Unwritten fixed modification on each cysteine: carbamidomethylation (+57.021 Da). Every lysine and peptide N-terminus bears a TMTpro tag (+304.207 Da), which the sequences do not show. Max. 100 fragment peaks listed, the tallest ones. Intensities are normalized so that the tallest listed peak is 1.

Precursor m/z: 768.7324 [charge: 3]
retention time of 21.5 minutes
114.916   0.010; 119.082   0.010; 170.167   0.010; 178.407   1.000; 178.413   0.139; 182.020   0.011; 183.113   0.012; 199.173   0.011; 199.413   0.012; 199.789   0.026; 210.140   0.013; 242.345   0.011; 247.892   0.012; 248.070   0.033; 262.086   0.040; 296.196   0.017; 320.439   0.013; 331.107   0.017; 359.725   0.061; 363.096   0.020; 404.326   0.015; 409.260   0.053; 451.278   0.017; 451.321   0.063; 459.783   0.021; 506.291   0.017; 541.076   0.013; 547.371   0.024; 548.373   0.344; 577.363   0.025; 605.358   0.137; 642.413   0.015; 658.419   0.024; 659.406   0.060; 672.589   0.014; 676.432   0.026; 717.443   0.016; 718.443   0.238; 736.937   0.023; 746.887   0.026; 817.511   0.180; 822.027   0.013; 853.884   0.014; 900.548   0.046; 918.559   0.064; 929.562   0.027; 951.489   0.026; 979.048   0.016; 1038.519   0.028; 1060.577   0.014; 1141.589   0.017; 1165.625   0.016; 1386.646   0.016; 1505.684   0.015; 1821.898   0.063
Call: GGSVLVTCSTSCDQPK
Reliability: secure
Elemental formula: C83[13C]14H164N22[15N]4O33S2 | Calculated monoisotopic mass: 2303.1747 Da | Precursor mass error: +0.3 ppm | Explained intensity: 41% | Measured neutral mass: 2303.175 Da
Fragment annotation:
363.10 → internal SCD
451.32 → y(1)
506.29 → b(3)
548.37 → y(2)
577.36 → a(4)
605.36 → b(4)
658.42 → y(3)-H2O
659.41 → y(3)-NH3
676.43 → y(3)
718.44 → b(5)
817.51 → b(6)
900.55 → b(7)-H2O
918.56 → b(7)
951.49 → y(5)
1038.52 → y(6)
1060.58 → b(8)-H2O
1165.63 → b(9)

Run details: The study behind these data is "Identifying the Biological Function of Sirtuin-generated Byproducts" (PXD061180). Sample origin: Homo sapiens. Sample details: strain: HCT116; material: cell lysate; extract: soluble fraction after 48-58 °C heat gradient; multiplexed treatments: water control, O-acetyl-ADP-ribose, ADP-ribose, nicotinamide, NAD, AMP (1 mM each). Digestion: trypsin. MS instrument: Orbitrap Fusion Lumos | fragmentation: HCD.